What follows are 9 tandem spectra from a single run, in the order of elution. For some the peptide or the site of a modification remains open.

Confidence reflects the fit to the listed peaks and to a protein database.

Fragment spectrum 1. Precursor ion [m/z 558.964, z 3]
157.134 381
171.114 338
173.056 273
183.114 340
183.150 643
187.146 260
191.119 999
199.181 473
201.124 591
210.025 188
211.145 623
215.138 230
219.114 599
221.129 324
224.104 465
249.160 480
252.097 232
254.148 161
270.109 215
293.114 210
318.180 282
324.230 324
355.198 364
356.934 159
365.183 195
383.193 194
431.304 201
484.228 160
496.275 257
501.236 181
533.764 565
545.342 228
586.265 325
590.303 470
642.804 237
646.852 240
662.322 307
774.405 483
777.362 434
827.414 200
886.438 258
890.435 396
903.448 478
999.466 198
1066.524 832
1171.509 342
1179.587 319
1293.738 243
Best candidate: N[+0.9840]GPLIIYENDNGVKK, confident, 98%
Chemical formula: C74H119N19O25
Bond coverage: 9 of 14
Peak identities:
157.134 381 ?
171.114 338 ?
173.056 273 b(2)
183.114 340 ?
183.150 643 ?
187.146 260 ?
191.119 999 ?
199.181 473 ?
201.124 591 ?
210.025 188 ?
211.145 623 ?
215.138 230 ?
219.114 599 ?
221.129 324 ?
224.104 465 ?
249.160 480 ?
252.097 232 b(3)-H2O
254.148 161 ?
270.109 215 b(3)
293.114 210 ?
318.180 282 ?
324.230 324 int PLI
355.198 364 a(4)
356.934 159 ?
365.183 195 b(4)-H2O
383.193 194 b(4)
431.304 201 y(4)
484.228 160 ?
496.275 257 b(5)
501.236 181 ?
533.764 565 y(9)(2+)
545.342 228 y(5)
586.265 325 ?
590.303 470 y(10)(2+)
642.804 237 ?
646.852 240 y(11)(2+)
662.322 307 ?
774.405 483 y(7)
777.362 434 ?
827.414 200 ?
886.438 258 y(8)-NH3
890.435 396 ?
903.448 478 y(8)
999.466 198 ?
1066.524 832 y(9)
1171.509 342 ?
1179.587 319 y(10)
1293.738 243 ?

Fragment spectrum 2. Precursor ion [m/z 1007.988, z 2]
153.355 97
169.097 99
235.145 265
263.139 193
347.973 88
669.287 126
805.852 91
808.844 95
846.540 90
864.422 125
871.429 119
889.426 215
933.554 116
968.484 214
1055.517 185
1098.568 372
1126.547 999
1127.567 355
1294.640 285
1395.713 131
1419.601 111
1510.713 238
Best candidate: YVLTGRYDSAPATDGSGTAL, probable, 90%
Chemical formula: C87H135N23O32
Bond coverage: 6 of 19
Peak identities:
153.355 97 ?
169.097 99 int AP
235.145 265 a(2)
263.139 193 b(2)
347.973 88 ?
669.287 126 ?
805.852 91 ?
808.844 95 ?
846.540 90 ?
864.422 125 ?
871.429 119 ?
889.426 215 y(10)
933.554 116 ?
968.484 214 b(8)
1055.517 185 b(9)
1098.568 372 ?
1126.547 999 b(10)
1127.567 355 ?
1294.640 285 b(12)
1395.713 131 ?
1419.601 111 ?
1510.713 238 b(14)

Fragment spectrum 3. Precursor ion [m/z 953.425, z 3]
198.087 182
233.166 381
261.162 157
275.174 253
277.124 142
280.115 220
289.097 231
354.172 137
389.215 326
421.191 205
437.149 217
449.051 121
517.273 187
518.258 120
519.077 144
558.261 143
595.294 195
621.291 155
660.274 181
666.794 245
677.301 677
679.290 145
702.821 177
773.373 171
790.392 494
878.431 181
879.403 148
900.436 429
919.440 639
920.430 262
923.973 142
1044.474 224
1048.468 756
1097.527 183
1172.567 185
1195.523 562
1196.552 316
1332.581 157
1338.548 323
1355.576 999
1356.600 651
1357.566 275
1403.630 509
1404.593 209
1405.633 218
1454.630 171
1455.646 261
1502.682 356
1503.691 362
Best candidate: FLC[+57.0215]VSHGVGSAGC[+57.0215]AVC[+57.0215]FEELC[+57.0215]QNGAK picked at isotope +1, confident, 99%
Chemical formula: C119H185N35O39S4
Bond coverage: 17 of 25
Peak identities:
198.087 182 ?
233.166 381 a(2)
261.162 157 b(2)
275.174 253 y(3)
277.124 142 ?
280.115 220 ?
289.097 231 int C[+57.0215]Q
354.172 137 ?
389.215 326 y(4)
421.191 205 b(3)
437.149 217 int C[+57.0215]FE
449.051 121 ?
517.273 187 y(5)
518.258 120 ?
519.077 144 ?
558.261 143 b(11)(2+)
595.294 195 ?
621.291 155 ?
660.274 181 y(6)-NH3
666.794 245 b(13)(2+)
677.301 677 y(6)
679.290 145 ?
702.821 177 ?
773.373 171 y(7)-NH3
790.392 494 y(7)
878.431 181 ?
879.403 148 ?
900.436 429 b(8)
919.440 639 y(8)
920.430 262 ?
923.973 142 ?
1044.474 224 b(10)
1048.468 756 y(9)
1097.527 183 b(11)-H2O
1172.567 185 b(12)
1195.523 562 y(10)
1196.552 316 ?
1332.581 157 b(13)
1338.548 323 y(11)-NH3
1355.576 999 y(11)
1356.600 651 ?
1357.566 275 ?
1403.630 509 b(14)
1404.593 209 ?
1405.633 218 ?
1454.630 171 y(12)
1455.646 261 y(12) isotope
1502.682 356 b(15)
1503.691 362 b(15) isotope

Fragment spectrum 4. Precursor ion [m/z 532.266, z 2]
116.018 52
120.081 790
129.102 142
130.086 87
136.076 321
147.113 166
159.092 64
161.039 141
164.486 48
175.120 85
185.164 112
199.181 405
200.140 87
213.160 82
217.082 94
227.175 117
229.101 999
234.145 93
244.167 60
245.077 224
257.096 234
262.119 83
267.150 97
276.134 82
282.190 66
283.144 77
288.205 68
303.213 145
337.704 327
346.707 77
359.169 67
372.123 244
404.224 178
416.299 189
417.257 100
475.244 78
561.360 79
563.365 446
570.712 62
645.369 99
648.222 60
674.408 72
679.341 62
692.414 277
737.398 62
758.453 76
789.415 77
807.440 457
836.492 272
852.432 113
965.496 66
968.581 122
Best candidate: C[+39.9949]IDEFLRK, likely, 75%
Peak identities:
116.018 52 a(1)
120.081 790 immonium F
129.102 142 y(1)-H2O
130.086 87 y(1)-NH3
136.076 321 ?
147.113 166 y(1)
159.092 64 ?
161.039 141 ?
164.486 48 ?
175.120 85 ?
185.164 112 ?
199.181 405 ?
200.140 87 ?
213.160 82 ?
217.082 94 int DE-CO
227.175 117 ?
229.101 999 a(2)
234.145 93 ?
244.167 60 ?
245.077 224 int DE
257.096 234 b(2)
262.119 83 ?
267.150 97 ?
276.134 82 ?
282.190 66 y(4)(2+)
283.144 77 ?
288.205 68 ?
303.213 145 y(2)
337.704 327 y(5)-H2O(2+)
346.707 77 y(5)(2+)
359.169 67 ?
372.123 244 b(3)
404.224 178 y(6)(2+)
416.299 189 y(3)
417.257 100 ?
475.244 78 ?
561.360 79 ?
563.365 446 y(4)
570.712 62 ?
645.369 99 ?
648.222 60 b(5)
674.408 72 y(5)-H2O
679.341 62 ?
692.414 277 y(5)
737.398 62 ?
758.453 76 ?
789.415 77 y(6)-H2O
807.440 457 y(6)
836.492 272 ?
852.432 113 ?
965.496 66 ?
968.581 122 ?

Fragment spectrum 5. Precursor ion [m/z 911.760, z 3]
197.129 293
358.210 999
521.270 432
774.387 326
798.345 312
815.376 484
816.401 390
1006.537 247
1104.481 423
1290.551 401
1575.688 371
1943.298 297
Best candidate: C[+57.0215]AQELNVPVFN[+0.9840]GISVSSDMYYPNK, possible, 50%; C[+57.0215]AQELN[+0.9840]VPVFNGISVSSDMYYPNK, unlikely, 35%; C[+57.0215]AQ[+0.9840]ELNVPVFNGISVSSDMYYPNK, unlikely, 5%
Peak identities (first sequence):
197.129 293 int VP
358.210 999 y(3)
521.270 432 y(4)
774.387 326 ?
798.345 312 b(7)-NH3
815.376 484 b(7)
816.401 390 ?
1006.537 247 ?
1104.481 423 y(9)
1290.551 401 y(11)
1575.688 371 y(14)
1943.298 297 ?

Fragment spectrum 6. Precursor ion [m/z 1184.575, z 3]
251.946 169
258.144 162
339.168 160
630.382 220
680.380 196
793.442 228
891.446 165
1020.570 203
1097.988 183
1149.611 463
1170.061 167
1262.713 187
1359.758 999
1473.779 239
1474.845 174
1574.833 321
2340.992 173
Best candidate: ISSSYEELEQDKMYC[+57.0215]ITNPIELNYELIQK picked at isotope +1, probable, 90%
Chemical formula: C156H244N36O54S2
Bond coverage: 8 of 28
Peak identities:
251.946 169 ?
258.144 162 y(2)-NH3
339.168 160 ?
630.382 220 y(5)
680.380 196 y(11)(2+)
793.442 228 y(6)
891.446 165 ?
1020.570 203 y(8)
1097.988 183 ?
1149.611 463 y(9)
1170.061 167 ?
1262.713 187 y(10)
1359.758 999 y(11)
1473.779 239 y(12)
1474.845 174 ?
1574.833 321 y(13)
2340.992 173 ?

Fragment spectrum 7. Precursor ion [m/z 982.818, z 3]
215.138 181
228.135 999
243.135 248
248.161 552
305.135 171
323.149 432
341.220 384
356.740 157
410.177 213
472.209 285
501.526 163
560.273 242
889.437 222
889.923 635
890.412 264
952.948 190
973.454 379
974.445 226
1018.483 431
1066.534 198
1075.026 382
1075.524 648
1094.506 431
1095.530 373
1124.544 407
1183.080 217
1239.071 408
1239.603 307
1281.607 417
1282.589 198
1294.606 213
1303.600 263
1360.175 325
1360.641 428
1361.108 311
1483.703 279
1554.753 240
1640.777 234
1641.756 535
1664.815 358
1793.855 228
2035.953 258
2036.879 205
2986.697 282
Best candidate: NILENDVLNQETEEEMEKQVEAITK, probable, 90%
Chemical formula: C123H204N32O49S
Bond coverage: 10 of 24
Peak identities:
215.138 181 int IT
228.135 999 b(2)
243.135 248 int LE
248.161 552 y(2)
305.135 171 ?
323.149 432 ?
341.220 384 b(3)
356.740 157 ?
410.177 213 ?
472.209 285 ?
501.526 163 ?
560.273 242 ?
889.437 222 ?
889.923 635 ?
890.412 264 ?
952.948 190 y(16)-NH3(2+)
973.454 379 ?
974.445 226 ?
1018.483 431 y(17)(2+)
1066.534 198 ?
1075.026 382 y(18)(2+)
1075.524 648 y(18)(2+) isotope
1094.506 431 ?
1095.530 373 ?
1124.544 407 y(19)(2+)
1183.080 217 ?
1239.071 408 y(21)(2+)
1239.603 307 ?
1281.607 417 ?
1282.589 198 ?
1294.606 213 y(22)-H2O(2+)
1303.600 263 y(22)(2+)
1360.175 325 y(23)(2+)
1360.641 428 ?
1361.108 311 ?
1483.703 279 ?
1554.753 240 ?
1640.777 234 ?
1641.756 535 b(14)
1664.815 358 y(14)
1793.855 228 y(15)
2035.953 258 y(17)
2036.879 205 ?
2986.697 282 ?

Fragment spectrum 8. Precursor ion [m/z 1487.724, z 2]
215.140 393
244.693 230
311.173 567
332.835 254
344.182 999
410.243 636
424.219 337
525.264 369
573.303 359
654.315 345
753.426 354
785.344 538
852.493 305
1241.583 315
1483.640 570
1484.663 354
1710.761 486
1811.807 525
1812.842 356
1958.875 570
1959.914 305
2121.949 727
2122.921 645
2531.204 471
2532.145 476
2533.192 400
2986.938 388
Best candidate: TLEVPVNVYFTNINENNNIMETYNK picked at isotope +1, confident, 99%
Chemical formula: C131H201N33O44S
Bond coverage: 13 of 24
Peak identities:
215.140 393 b(2)
244.693 230 ?
311.173 567 int PVN
332.835 254 ?
344.182 999 b(3)
410.243 636 ?
424.219 337 y(3)
525.264 369 y(4)
573.303 359 int PVNVY
654.315 345 y(5)
753.426 354 b(7)
785.344 538 y(6)
852.493 305 b(8)
1241.583 315 ?
1483.640 570 y(12)
1484.663 354 ?
1710.761 486 y(14)
1811.807 525 y(15)
1812.842 356 ?
1958.875 570 y(16)
1959.914 305 ?
2121.949 727 y(17)
2122.921 645 ?
2531.204 471 y(21)
2532.145 476 ?
2533.192 400 b(22)-NH3
2986.938 388 ?

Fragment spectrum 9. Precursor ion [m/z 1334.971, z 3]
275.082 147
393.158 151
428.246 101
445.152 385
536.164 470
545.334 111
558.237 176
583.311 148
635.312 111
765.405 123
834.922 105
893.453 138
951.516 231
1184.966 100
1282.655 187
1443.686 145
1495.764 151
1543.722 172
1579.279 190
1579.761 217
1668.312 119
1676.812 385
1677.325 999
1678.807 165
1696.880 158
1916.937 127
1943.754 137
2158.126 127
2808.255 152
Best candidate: TC[+57.0215]NC[+57.0215]IPVASLDYFTSDKLGYAEN[+0.9840]VTTESVGYGEIVK picked at isotope +1, possible, 55%; TC[+57.0215]NC[+57.0215]IPVASLDYFTSDKLGYAENVTTESVGYGEIVK picked at isotope +2, unlikely, 30%
A deamidated peptide is hard to tell from a heavier isotope of the unmodified one.
Peak identities (first sequence):
275.082 147 int C[+57.0215]N
393.158 151 ?
428.246 101 ?
445.152 385 ?
536.164 470 b(4)
545.334 111 y(5)
558.237 176 ?
583.311 148 int PVASLD
635.312 111 ?
765.405 123 y(7)
834.922 105 ?
893.453 138 ?
951.516 231 y(9)
1184.966 100 ?
1282.655 187 y(12)
1443.686 145 y(26)(2+)
1495.764 151 ?
1543.722 172 y(28)(2+)
1579.279 190 y(29)(2+)
1579.761 217 ?
1668.312 119 y(31)-H2O(2+)
1676.812 385 ?
1677.325 999 y(31)(2+)
1678.807 165 y(16)-H2O
1696.880 158 ?
1916.937 127 y(18)
1943.754 137 ?
2158.126 127 y(20)
2808.255 152 ?

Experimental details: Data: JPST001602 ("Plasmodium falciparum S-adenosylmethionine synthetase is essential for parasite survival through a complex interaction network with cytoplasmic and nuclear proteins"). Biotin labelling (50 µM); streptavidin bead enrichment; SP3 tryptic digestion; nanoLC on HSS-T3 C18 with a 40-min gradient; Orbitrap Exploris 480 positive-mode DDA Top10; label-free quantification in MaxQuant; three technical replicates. Cleaved with trypsin. These are HCD spectra.